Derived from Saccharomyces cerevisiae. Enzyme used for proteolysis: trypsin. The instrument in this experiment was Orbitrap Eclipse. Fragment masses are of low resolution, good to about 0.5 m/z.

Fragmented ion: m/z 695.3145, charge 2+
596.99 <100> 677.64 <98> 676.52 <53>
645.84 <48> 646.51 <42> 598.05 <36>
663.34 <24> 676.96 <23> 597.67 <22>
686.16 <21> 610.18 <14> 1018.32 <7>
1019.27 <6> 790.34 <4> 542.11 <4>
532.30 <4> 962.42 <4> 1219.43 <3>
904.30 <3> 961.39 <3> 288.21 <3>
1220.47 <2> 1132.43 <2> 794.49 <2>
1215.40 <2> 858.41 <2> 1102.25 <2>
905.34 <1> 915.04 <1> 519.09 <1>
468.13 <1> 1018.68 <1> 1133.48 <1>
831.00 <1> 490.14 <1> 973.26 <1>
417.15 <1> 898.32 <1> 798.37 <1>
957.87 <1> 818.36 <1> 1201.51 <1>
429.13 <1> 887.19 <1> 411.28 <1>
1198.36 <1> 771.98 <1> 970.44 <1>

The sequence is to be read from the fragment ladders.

The precursor, m/z 695.3145 with charge state 2+, has neutral mass 1388.614 Da.

Start at 19.018 (water plus a proton) and follow the y series from the C-terminus:
y2 288.21: +269.19 = a gap that could be L/I + R
y3 417.15: +128.94 = E
y4 532.30: +115.15 = D
y6 790.34: +258.04 = possibly E + E
y7 904.30: +113.96 = N
y8 961.39: +57.09 = G
y9 1018.32: +56.93 = G
y10 1132.43: +114.11 = N
y11 1219.43: +87.00 = S
How far from the last y ion to MH+? 170.19 = a gap that could be A + V, or G + L/I

The steps fix [170.19 Da]SNGGN[258.04 Da]DE[269.19 Da], where a mass stands for residues that they leave open.

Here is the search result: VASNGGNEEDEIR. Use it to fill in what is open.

VA weighs 170.106, for the gap of 170.19.
EE weighs 258.085, for the gap of 258.04.
IR weighs 269.185, for the gap of 269.19.
Peptide mass: 1388.617 Da (calculated).

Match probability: 0.99
Assigned peaks:
ion	m/z
y2	288.21
y3	417.15
y4	532.30
y11++	610.18
y12++	645.84
parent-H2O++	686.16
y6	790.34
y7	904.30
y7 M+1	905.34
y8	961.39
y9	1018.32
y10	1132.43
y10 M+1	1133.48
y11	1219.43
y11 M+1	1220.47